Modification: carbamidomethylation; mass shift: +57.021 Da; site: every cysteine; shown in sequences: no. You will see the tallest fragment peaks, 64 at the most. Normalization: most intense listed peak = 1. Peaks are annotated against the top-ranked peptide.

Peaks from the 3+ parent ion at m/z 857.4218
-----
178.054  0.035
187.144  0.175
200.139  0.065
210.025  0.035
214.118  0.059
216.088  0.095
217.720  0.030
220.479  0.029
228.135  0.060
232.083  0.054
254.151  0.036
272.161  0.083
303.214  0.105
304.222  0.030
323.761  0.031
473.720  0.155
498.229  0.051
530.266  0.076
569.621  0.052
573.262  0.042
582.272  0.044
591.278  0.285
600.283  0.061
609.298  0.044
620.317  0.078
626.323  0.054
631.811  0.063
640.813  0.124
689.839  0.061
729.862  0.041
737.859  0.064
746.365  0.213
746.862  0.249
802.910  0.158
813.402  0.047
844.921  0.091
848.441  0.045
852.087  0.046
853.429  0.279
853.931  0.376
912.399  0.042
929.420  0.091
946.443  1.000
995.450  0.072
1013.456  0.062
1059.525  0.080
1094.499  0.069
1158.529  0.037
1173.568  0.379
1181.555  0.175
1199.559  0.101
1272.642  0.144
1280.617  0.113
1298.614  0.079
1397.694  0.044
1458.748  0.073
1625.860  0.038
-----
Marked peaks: 620.317 y5, 946.443 y8, 473.720 y8 2+, 1059.525 y9, 530.266 y9 2+, 1173.568 y10, 1272.642 y11, 1458.748 y13, 729.862 y13 2+, 609.298 b6, 912.399 b9, 1013.456 b10, 1199.559 b12, 600.283 b12 2+, 1298.614 b13, 1397.694 b14, 929.420 y8-NH3, 591.278 b6-H2O, 995.450 b10-H2O, 498.229 b10-H2O 2+, 1094.499 b11-H2O, 1181.555 b12-H2O, 1280.617 b13-H2O, 640.813 b13-H2O 2+, 200.139 internal-NL-CO, 214.118 internal-VN, 228.135 internal-NL
Peptide call: LAADHTSESTVSVVNLPNDEMKGR
How sure: good
Close rivals: none
Mass error: -0.3 ppm
Intensity explained: 57%
Bond coverage: 10 of 23
Taxon: Staphylococcus aureus

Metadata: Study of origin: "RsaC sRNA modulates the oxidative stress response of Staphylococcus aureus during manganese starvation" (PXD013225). The sample was prepared from Staphylococcus aureus. Sample conditions: material: cytoplasmic proteins; method: label-free nanoLC-MS/MS. Protein cleavage by trypsin.